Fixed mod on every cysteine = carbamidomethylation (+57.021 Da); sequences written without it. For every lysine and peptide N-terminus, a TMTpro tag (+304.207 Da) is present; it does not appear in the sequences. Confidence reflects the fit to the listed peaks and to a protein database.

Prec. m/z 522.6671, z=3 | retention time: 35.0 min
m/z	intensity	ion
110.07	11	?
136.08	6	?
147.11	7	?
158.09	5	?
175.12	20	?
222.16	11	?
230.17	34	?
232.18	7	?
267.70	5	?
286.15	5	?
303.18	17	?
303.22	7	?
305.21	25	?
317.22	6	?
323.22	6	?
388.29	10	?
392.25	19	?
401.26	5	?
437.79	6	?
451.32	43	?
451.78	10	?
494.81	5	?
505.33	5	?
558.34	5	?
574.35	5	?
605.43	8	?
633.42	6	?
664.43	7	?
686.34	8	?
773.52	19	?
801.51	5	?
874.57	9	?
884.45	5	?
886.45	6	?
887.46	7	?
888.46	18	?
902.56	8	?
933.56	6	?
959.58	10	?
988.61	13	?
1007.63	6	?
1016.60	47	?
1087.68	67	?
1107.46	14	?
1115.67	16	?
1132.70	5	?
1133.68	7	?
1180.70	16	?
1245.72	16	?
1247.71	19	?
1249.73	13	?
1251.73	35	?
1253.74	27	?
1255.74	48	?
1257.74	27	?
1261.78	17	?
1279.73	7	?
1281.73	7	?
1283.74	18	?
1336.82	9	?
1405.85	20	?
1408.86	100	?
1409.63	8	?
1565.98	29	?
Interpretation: no confident match
Observed mass: 1564.979 Da

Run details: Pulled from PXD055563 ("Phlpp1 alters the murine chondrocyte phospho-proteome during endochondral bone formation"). Taxon: Mus musculus. Sample details: material: chondrocytes; extract: total protein (unenriched); fraction: 11. Digestion enzyme: trypsin. The measurements were made on Orbitrap Fusion Lumos.